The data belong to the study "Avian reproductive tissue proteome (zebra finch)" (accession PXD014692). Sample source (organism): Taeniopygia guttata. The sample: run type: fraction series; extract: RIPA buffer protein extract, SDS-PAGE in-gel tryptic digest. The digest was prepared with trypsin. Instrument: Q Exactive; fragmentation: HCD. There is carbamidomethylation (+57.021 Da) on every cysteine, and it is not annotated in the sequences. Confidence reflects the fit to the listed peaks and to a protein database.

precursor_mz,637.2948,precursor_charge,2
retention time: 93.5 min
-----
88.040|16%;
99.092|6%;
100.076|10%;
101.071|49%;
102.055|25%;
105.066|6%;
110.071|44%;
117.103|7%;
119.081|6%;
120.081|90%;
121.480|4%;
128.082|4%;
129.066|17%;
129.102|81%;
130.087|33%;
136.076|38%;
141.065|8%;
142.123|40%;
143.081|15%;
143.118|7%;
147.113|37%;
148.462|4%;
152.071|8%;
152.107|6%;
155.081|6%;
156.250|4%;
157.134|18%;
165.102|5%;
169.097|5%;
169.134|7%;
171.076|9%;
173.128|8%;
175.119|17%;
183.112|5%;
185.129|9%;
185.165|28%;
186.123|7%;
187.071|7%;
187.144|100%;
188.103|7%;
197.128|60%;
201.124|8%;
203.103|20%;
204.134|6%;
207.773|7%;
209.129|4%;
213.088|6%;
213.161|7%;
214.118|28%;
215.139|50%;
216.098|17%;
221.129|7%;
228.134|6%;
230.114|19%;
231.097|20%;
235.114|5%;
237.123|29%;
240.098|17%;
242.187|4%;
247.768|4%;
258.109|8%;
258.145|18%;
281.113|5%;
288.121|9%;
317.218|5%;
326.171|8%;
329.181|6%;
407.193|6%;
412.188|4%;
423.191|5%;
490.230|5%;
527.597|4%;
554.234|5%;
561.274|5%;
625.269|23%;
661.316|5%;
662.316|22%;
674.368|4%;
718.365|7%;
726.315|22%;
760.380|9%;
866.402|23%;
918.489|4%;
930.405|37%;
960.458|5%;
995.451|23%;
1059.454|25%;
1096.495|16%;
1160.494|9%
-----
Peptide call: ITEGFTAMM(+15.99)EK
Match confidence: 0.60
Next best: ITEGFTAM(+15.99)MEK (0.40)
Too few site-determining ions to place the modification firmly.
Assignments for the leading candidate: 147.113 (y1 +K) | 423.191 (y3 +M(+15.99)E) | 554.234 (y4 +M) | 625.269 (y5 +A) | 726.315 (y6 +T) | 930.405 (y8 +GF) | 1059.454 (y9 +E) | 1160.494 (y10 +T) | 215.139 (b2 +IT) | 129.102 (y1-H2O) | 130.087 (y1-NH3) | 258.145 (y2-H2O) | 490.230 (y4-CH4SO) | 561.274 (y5-CH4SO) | 662.316 (y6-CH4SO) | 866.402 (y8-CH4SO) | 995.451 (y9-CH4SO) | 1096.495 (y10-CH4SO) | 197.128 (b2-H2O) | 326.171 (b3-H2O) | 187.144 (a2) | 288.121 (internal TEG) | 102.055 (immonium E) | 120.081 (immonium F)